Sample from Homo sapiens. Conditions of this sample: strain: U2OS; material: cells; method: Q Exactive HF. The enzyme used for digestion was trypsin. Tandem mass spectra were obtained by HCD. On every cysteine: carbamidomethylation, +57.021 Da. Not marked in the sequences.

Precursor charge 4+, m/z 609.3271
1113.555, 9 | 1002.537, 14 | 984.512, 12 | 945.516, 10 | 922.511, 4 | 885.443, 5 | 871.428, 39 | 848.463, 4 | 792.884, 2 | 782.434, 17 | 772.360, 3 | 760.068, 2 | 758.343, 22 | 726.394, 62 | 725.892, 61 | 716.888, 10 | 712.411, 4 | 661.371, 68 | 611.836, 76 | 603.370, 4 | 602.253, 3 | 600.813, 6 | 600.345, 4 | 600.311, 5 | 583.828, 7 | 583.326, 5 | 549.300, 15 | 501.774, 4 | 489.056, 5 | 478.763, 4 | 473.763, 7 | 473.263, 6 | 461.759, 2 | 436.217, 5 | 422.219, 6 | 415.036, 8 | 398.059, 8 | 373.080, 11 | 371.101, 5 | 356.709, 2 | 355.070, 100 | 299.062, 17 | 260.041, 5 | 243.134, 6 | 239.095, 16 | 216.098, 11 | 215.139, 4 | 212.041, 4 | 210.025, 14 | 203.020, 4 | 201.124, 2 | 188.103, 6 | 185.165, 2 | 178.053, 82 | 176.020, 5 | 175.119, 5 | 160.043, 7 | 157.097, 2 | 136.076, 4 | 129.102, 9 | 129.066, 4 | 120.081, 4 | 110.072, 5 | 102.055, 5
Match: GVSRNEDLLEVGSRPGPASQLPR
Confidence: 0.90
Modifications: none | Theoretical neutral mass: 2433.2724 Da | Precursor error: +2.8 ppm | Backbone bonds with an ion: 10 of 22 | Protein match: 28S rRNA (cytosine-C(5))-methyltransferase (NSUN5, Q96P11) | Location: 114-136 | Species: Homo sapiens | Measured neutral mass: 2433.279 Da | Order taken from the database: G1-V2, S3-D7, S13-R14, P15-A18, S19-P22
Assignments:
ion	m/z
imm. E	102.055
a2	129.102
b2	157.097
y1	175.119
SQ-CO internal	188.103
LE-CO internal	215.139
SQ internal	216.098
LE internal	243.134
b8++	436.217
y9++	461.759
y11++	583.326
y11++ iso1	583.828
y5	600.345
y12++	611.836
y13++	661.371
y14-H2O++	716.888
y14++	725.892
y14++ iso1	726.394
b7	758.343
y21+++	760.068
y15++	782.434
b8	871.428
y9	922.511
b9	984.512
b10	1113.555